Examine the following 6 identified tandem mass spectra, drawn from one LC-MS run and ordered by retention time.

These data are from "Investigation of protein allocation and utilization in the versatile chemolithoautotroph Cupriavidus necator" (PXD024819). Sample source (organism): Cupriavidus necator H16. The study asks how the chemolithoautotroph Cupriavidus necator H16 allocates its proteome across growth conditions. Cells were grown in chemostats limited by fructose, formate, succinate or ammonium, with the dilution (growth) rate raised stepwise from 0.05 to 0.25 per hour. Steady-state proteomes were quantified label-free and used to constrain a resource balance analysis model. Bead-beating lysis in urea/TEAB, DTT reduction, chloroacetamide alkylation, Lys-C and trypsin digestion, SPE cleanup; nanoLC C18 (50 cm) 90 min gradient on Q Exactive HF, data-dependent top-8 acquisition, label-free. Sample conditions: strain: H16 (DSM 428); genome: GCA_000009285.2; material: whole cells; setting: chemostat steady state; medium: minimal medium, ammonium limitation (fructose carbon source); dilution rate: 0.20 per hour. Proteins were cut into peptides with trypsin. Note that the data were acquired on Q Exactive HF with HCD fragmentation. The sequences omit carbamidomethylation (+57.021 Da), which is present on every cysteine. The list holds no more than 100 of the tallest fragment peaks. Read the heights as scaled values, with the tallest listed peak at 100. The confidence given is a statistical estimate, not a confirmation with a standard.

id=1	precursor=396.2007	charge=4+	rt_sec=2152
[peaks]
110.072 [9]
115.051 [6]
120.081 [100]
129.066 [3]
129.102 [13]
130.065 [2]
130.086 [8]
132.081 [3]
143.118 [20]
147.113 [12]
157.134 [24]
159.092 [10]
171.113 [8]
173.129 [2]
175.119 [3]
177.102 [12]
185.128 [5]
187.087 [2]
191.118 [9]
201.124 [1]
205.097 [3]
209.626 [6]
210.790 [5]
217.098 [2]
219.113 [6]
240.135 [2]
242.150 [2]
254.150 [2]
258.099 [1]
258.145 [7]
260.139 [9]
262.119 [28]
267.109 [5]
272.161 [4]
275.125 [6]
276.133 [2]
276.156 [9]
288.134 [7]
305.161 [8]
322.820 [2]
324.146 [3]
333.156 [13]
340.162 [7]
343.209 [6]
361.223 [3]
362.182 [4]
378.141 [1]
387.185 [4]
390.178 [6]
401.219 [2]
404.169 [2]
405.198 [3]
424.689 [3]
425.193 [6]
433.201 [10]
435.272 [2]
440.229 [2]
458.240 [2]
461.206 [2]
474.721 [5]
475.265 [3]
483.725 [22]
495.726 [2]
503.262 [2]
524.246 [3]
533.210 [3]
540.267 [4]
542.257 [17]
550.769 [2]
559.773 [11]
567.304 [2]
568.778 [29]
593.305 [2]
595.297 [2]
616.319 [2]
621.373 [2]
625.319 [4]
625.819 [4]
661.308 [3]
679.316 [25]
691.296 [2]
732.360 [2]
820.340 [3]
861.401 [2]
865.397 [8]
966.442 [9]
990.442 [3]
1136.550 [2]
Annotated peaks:
y1+ +K: 147.113
y2+ +E: 276.156
y3+ +E: 405.198
y4+ +H: 542.257
y5+ +H: 679.316
y5++: 340.162
y6+ +W: 865.397
y6++: 433.201
y7+ +T: 966.442
y7++: 483.725
y7+++: 322.820
y8++ +L: 540.267
y9+ +G: 1136.550
y9++: 568.778
y10++ +I: 625.319
b2+ +GG: 115.051
b3+ +F: 262.119
b4+ +A: 333.156
b6+ +IG: 503.262
y1-H2O+: 129.102
y1-NH3+: 130.086
y2-H2O+: 258.145
y3-H2O+: 387.185
y4-H2O+: 524.246
y5-H2O+: 661.308
y6-NH3++: 424.689
y7-H2O++: 474.721
y9-H2O++: 559.773
y10-H2O++: 616.319
a4+: 305.161
a6+: 475.265
IG-CO internal: 143.118
AI-CO internal: 157.134
IG internal: 171.113
GF-CO internal: 177.102
AI internal: 185.128
FA-CO internal: 191.118
GF internal: 205.097
FA internal: 219.113
AIG internal: 242.150
GLT-H2O internal: 254.150
TW-CO internal: 260.139
HE internal: 267.109
GLT internal: 272.161
HH internal: 275.125
GFA internal: 276.133
TW internal: 288.134
WH internal: 324.146
LTW internal: 401.219
HHE internal: 404.169
TWH internal: 425.193
GLTW internal: 458.240
WHH internal: 461.206
HHEE internal: 533.210
imm(H): 110.072
imm(F): 120.081
imm(W): 159.092
y10++ M+1: 625.819
Top candidate: GGFAIGLTWHHEEK [99%]
Modifications: none
Neutral mass: 1580.774 Da

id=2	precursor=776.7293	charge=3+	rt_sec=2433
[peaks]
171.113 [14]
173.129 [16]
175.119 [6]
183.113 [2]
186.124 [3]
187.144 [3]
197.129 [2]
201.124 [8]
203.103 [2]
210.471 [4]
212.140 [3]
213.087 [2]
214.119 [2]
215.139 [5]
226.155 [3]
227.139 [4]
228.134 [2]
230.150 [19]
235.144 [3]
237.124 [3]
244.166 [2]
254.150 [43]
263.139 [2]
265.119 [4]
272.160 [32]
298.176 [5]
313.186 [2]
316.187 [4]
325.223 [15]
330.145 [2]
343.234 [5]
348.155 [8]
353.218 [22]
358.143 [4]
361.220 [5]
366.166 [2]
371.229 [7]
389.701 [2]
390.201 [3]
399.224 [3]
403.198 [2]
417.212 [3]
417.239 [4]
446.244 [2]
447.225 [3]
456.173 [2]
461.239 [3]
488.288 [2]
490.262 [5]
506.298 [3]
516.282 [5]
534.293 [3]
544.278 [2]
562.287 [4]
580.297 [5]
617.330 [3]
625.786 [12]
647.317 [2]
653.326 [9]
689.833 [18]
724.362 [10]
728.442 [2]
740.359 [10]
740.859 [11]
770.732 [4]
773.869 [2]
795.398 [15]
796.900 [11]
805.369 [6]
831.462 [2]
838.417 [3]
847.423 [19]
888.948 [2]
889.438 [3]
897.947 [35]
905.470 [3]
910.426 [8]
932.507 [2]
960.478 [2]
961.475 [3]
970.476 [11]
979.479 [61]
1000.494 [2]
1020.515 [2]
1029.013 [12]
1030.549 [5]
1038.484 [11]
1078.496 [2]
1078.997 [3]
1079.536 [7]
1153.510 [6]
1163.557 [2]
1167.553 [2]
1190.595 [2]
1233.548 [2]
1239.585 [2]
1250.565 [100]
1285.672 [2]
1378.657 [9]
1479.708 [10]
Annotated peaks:
y1+ +R: 175.119
y3+ +SV: 361.220
y4+ +E: 490.262
y5+ +Y: 653.326
y6+ +A: 724.362
y7+ +A: 795.398
y8+ +D: 910.426
y9+ +Q: 1038.484
y10+ +D: 1153.510
y11+ +P: 1250.565
y11++: 625.786
y12+ +K: 1378.657
y12++: 689.833
y13+ +T: 1479.708
y13++: 740.359
y14++ +L: 796.900
y15++ +T: 847.423
y16++ +T: 897.947
y17++ +Y: 979.479
y18++ +V: 1029.013
y19++ +T: 1079.536
b2+ +GL: 171.113
b3+ +T: 272.160
b4+ +V: 371.229
b5+ +Y: 534.293
y4-NH3++: 237.124
y11-NH3+: 1233.548
y16-H2O++: 888.948
y16-NH3++: 889.438
y17-H2O++: 970.476
b3-H2O+: 254.150
b4-H2O+: 353.218
b5-H2O+: 516.282
b6-H2O+: 617.330
b8-H2O+: 831.462
b9-H2O+: 932.507
a3+: 244.166
a4+: 343.234
a5+: 506.298
precursor-H2O+++: 770.732
TV-CO internal: 173.129
TV-H2O internal: 183.113
LT-CO internal: 187.144
LT-H2O internal: 197.129
TV internal: 201.124
TT internal: 203.103
TK-H2O internal: 212.140
PD internal: 213.087
LT internal: 215.139
KP internal: 226.155
TK internal: 230.150
VY-CO internal: 235.144
VY internal: 263.139
YT internal: 265.119
TTL-H2O internal: 298.176
TTL internal: 316.187
YTT-H2O internal: 348.155
YTT internal: 366.166
PDQD internal: 456.173
y13++ M+1: 740.859
Top candidate: GLTVYTTLTKPDQDAAYESVR [99%]
Modifications: none
Neutral mass: 2327.166 Da

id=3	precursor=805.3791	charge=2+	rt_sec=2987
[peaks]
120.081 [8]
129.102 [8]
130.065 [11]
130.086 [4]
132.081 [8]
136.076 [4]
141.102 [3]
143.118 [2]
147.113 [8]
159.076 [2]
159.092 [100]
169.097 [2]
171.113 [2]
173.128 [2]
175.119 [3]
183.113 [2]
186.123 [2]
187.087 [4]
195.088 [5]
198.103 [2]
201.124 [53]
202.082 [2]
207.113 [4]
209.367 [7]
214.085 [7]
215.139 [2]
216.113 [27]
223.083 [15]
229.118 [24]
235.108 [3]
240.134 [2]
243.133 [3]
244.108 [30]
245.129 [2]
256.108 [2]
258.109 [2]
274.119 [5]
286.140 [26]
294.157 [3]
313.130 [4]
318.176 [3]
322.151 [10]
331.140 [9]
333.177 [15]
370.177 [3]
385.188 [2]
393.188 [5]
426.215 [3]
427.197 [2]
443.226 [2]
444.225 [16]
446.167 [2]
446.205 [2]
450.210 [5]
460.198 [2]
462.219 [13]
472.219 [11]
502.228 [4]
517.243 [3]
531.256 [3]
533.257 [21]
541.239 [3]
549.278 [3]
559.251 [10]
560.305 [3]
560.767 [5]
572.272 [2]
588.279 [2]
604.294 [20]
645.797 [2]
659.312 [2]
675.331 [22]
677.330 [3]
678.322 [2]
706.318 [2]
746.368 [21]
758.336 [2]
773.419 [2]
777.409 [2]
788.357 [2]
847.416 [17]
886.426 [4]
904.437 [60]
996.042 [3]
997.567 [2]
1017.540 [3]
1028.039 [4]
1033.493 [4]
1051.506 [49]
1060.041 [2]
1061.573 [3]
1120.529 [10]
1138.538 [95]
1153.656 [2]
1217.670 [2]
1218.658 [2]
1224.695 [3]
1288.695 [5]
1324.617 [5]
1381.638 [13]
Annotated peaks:
y1+ +K: 147.113
y3+ +GE: 333.177
y4+ +E: 462.219
y5+ +A: 533.257
y6+ +A: 604.294
y7+ +A: 675.331
y8+ +A: 746.368
y9+ +T: 847.416
y10+ +G: 904.437
y11+ +F: 1051.506
y12+ +S: 1138.538
y13+ +W: 1324.617
y14+ +G: 1381.638
b2+ +DI: 229.118
b3+ +G: 286.140
b4+ +W: 472.219
b5+ +S: 559.251
b6+ +F: 706.318
y1-H2O+: 129.102
y1-NH3+: 130.086
y10-H2O+: 886.426
y11-H2O+: 1033.493
y12-H2O+: 1120.529
y12-H2O++: 560.767
b5-H2O+: 541.239
a2+: 201.124
a4+: 444.225
a5+: 531.256
a6+: 678.322
IG-CO internal: 143.118
GT internal: 159.076
IG internal: 171.113
SF-CO internal: 207.113
GW-CO internal: 216.113
SF internal: 235.108
GW internal: 244.108
WS-H2O internal: 256.108
AEG internal: 258.109
WS internal: 274.119
GWS-H2O internal: 313.130
GWS internal: 331.140
imm(F): 120.081
imm(W): 159.092
Top candidate: DIGWSFGTAAAAEGEK [99%]
Modifications: none
Neutral mass: 1608.744 Da

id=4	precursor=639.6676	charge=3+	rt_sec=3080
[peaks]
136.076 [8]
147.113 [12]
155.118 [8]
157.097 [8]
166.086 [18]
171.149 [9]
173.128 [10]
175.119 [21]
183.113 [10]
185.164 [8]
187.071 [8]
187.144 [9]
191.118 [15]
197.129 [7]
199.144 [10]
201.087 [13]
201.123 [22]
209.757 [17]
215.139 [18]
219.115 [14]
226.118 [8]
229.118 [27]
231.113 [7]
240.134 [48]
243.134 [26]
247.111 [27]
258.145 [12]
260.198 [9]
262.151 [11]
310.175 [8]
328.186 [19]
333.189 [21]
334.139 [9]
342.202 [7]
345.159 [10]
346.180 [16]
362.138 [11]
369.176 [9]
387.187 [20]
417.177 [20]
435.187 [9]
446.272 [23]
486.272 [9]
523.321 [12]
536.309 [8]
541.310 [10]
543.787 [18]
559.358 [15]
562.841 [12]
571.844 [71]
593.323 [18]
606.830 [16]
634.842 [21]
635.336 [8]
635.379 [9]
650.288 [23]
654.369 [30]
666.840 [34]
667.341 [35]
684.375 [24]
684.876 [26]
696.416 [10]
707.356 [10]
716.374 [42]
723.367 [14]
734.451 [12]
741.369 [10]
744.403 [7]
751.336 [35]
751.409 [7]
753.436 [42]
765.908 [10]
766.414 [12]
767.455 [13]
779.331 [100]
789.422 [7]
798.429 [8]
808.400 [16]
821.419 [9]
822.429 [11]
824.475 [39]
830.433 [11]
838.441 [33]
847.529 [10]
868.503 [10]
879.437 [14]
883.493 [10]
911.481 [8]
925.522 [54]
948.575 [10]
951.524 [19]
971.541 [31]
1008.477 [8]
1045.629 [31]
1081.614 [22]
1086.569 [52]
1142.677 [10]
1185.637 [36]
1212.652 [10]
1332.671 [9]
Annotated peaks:
y1+ +R: 175.119
y2+ +S: 262.151
y3+ +A: 333.189
y4+ +L: 446.272
y5+ +I: 559.358
y6+ +H: 696.416
y7+ +G: 753.436
y8+ +A: 824.475
y9+ +F: 971.541
y9++: 486.272
y10+ +D: 1086.569
y10++: 543.787
y11+ +V: 1185.637
y11++: 593.323
y12+ +M[Oxidation]: 1332.671
y12++: 666.840
y13++ +V: 716.374
y14++ +V: 765.908
y15++ +E: 830.433
b3+ +GSI: 258.145
b4+ +E: 387.187
y12-CH4SO++: 634.842
y13-CH4SO++: 684.375
y15-CH4SO++: 798.429
y15-H2O++: 821.419
b3-H2O+: 240.134
b4-H2O+: 369.176
DFA internal: 334.139
IEV internal: 342.202
VVM[Oxidation] internal: 346.180
M[Oxidation]VD internal: 362.138
y12++ M+1: 667.341
y13-CH4SO++ M+1: 684.876
y14++ M+1: 766.414
Top candidate: GSIEVVM[Oxidation]VDFAGHILASR [99%]
Modifications: oxidation on M7
Neutral mass: 1915.981 Da
Another precursor seems to contribute: LDVLSNTTFLR, 2+, precursor 639.86. Ions: b2+ 229.118, b3+ 328.186, y6+ 751.409, y7+ 838.441, y8+ 951.524

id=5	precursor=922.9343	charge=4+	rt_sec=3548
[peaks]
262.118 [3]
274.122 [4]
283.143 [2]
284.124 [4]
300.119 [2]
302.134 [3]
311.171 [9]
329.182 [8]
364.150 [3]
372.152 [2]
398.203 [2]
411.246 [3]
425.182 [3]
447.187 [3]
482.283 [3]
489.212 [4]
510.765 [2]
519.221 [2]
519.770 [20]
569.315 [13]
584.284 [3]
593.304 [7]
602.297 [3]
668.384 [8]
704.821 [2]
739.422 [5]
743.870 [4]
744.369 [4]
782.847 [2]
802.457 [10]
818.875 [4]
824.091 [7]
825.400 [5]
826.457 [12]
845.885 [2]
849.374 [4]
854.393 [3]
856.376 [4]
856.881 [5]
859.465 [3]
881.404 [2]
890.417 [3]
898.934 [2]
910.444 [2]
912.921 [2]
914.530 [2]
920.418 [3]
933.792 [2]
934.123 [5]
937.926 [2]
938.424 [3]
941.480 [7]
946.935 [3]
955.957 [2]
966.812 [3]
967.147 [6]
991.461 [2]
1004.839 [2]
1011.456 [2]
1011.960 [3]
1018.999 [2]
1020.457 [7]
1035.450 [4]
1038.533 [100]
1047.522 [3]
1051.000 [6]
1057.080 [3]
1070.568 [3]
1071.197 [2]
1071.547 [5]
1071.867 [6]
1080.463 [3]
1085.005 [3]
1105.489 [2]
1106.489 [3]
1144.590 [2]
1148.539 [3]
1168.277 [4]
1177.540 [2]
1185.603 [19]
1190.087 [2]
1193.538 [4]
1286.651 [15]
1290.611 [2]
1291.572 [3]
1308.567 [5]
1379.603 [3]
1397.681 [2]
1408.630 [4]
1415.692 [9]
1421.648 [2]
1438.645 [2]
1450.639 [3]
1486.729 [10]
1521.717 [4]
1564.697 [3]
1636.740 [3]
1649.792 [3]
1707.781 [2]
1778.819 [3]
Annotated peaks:
y3+ +VHR: 411.246
y4+ +A: 482.283
y5+ +S: 569.315
y6+ +V: 668.384
y7+ +A: 739.422
y8+ +S: 826.457
y9+ +D: 941.480
y10+ +P: 1038.533
y10++: 519.770
y11+ +F: 1185.603
y11++: 593.304
y12+ +T: 1286.651
y13+ +E: 1415.692
y14+ +A: 1486.729
y14++: 743.870
y15+ +Y: 1649.792
y15++: 825.400
y16++ +F: 898.934
y17++ +N: 955.957
b3+ +NTI: 329.182
b4+ +C: 489.212
b5+ +L: 602.297
b11+: 1408.630
b11++: 704.821
b12+ +L: 1521.717
b13+ +D: 1636.740
b13++: 818.875
b14+ +A: 1707.781
b14++: 854.393
b15+ +A: 1778.819
b16++ +N: 946.935
y10-H2O++: 510.765
y13-H2O+: 1397.681
y16-NH3++: 890.417
b3-H2O+: 311.171
b5-H2O+: 584.284
b14-NH3++: 845.885
b15-NH3++: 881.404
b16-H2O++: 937.926
b16-NH3++: 938.424
b17-H2O++: 1011.456
b17-NH3++: 1011.960
NF internal: 262.118
IC internal: 274.122
AET-H2O internal: 284.124
PDS internal: 300.119
AET internal: 302.134
YAE internal: 364.150
DAAN internal: 372.152
NFY internal: 425.182
FPDS internal: 447.187
y14++ M+1: 744.369
Top candidate: NTICLWYDRDALDAANFYAETFPDSAVSAVHR [99%]
Modifications: only the fixed ones
Neutral mass: 3687.708 Da

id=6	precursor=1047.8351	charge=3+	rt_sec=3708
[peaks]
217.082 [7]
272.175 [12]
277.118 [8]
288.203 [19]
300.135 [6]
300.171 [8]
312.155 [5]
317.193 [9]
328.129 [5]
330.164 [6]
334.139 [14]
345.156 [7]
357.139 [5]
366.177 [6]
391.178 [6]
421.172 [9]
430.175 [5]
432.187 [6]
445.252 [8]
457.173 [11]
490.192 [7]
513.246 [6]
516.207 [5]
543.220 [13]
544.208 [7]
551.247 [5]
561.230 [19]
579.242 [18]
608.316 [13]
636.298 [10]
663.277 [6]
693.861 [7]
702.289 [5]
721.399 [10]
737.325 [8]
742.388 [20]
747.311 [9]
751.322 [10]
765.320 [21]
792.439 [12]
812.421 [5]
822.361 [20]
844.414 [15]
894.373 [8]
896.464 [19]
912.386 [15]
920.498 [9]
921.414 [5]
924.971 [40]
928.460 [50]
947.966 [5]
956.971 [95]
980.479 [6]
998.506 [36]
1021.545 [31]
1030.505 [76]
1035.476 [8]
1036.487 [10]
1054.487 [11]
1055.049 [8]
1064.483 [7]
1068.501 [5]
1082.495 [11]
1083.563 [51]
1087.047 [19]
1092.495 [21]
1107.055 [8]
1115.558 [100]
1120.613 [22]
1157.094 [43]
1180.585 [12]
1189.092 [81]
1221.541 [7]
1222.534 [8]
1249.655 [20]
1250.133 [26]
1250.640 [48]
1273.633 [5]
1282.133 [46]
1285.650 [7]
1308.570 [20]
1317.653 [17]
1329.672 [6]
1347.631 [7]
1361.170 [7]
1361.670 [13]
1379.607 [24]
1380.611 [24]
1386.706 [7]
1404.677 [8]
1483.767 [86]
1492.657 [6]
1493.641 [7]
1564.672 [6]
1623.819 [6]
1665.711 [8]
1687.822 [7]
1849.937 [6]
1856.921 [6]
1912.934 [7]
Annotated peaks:
y3+ +AAR: 317.193
y4+ +Q: 445.252
y5+ +Y: 608.316
y6+ +L: 721.399
y7+ +A: 792.439
y8+ +Q: 920.498
y9+ +T: 1021.545
y10+ +V: 1120.613
y11+ +E: 1249.655
y12+ +H: 1386.706
y12++: 693.861
y13+ +P: 1483.767
y13++: 742.388
y15+ +GM[Oxidation]: 1687.822
y15++: 844.414
y17++ +PA: 928.460
y18+ +G: 1912.934
y18++: 956.971
y19++ +F: 1030.505
y20++ +L: 1087.047
y21++ +G: 1115.558
y22++ +F: 1189.092
y23++ +W: 1282.133
y24++ +A: 1317.653
y25++ +S: 1361.170
y26++ +S: 1404.677
b3+ +GFE: 334.139
b4+ +S: 421.172
b6+ +SA: 579.242
b7+ +W: 765.320
b8+ +F: 912.386
b10+ +GL: 1082.495
y15-CH4SO+: 1623.819
y15-CH4SO++: 812.421
y17-CH4SO++: 896.464
y18-CH4SO++: 924.971
y18-H2O++: 947.966
y19-CH4SO++: 998.506
y20-CH4SO++: 1055.049
y21-CH4SO++: 1083.563
y22-CH4SO++: 1157.094
y22-NH3++: 1180.585
y23-CH4SO++: 1250.133
y24-CH4SO++: 1285.650
b5-H2O+: 490.192
b6-H2O+: 561.230
b7-H2O+: 747.311
b8-H2O+: 894.373
b10-H2O+: 1064.483
a6+: 551.247
a7+: 737.325
ES internal: 217.082
FE internal: 277.118
EVT-H2O internal: 312.155
EVT internal: 330.164
SAW internal: 345.156
HEV internal: 366.177
WFG internal: 391.178
SSAW internal: 432.187
y23-CH4SO++ M+1: 1250.640
y25++ M+1: 1361.670
Top candidate: GFESSAWFGLFGPAGM[Oxidation]PHEVTQALYQAAR [99%]
Modifications: oxidation on M16
Neutral mass: 3140.483 Da